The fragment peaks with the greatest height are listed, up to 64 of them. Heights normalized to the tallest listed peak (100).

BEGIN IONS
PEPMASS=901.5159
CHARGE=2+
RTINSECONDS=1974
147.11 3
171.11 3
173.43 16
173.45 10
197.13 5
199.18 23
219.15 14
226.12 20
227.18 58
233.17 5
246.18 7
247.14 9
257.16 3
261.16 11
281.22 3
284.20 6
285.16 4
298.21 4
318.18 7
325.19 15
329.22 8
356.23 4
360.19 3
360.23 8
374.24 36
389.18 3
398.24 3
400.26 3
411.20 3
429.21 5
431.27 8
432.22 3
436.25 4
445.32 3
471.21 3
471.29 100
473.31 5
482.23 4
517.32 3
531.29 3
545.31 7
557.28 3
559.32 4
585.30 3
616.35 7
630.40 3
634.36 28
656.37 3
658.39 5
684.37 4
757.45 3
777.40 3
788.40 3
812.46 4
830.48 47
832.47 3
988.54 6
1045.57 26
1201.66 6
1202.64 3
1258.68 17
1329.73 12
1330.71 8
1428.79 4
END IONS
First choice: ILFVAGGVGSAPVYPQVK (0.99)
Formula: C86H136N20O22; Share of listed intensity explained: 78%; Backbone bonds with an ion: 14 of 17; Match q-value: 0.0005; Protein match: Ferredoxin--NADP(+) reductase subunit alpha (CD630_15360, Q18C55); Position in protein: 109-126; Protein's organism: Clostridioides difficile; Order not shown by the fragments: S10-A11, P12-V13
Peak annotations:
471.29: y4
227.18: b2
830.48: y7
374.24: b3
634.36: y5
1045.57: y10
199.18: a2
226.12: int PQ
1258.68: y13
325.19: int PQV
219.15: int FV-CO
1329.73: y14
261.16: int LF
247.14: int FV
431.27: int LFVA
318.18: int FVA
246.18: y2
988.54: y9
1201.66: y12
658.39: b7
233.17: int LF-CO
197.13: int PV
473.31: b4
356.23: b3-H2O
684.37: int PVYPQV
285.16: int VAGG
1428.79: b15
630.40: a7
389.18: int YPQ
445.32: a4
585.30: int PVYPQ
171.11: int VA
147.11: y1

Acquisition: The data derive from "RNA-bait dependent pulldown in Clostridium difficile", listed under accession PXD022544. Sample source (organism): Clostridioides difficile 630. Bait RNAs coupled to adaptor-biotin streptavidin Dynabeads M-270; lysate applied, washed, eluted with LDS sample buffer; LC-MS/MS on Orbitrap Fusion. Conditions of this sample: strain: 630; material: cell lysate; extract: RNA-bait pull-down eluate (streptavidin beads). Digestion: trypsin. The measurements used Orbitrap Fusion as the mass spectrometer and HCD for fragmentation.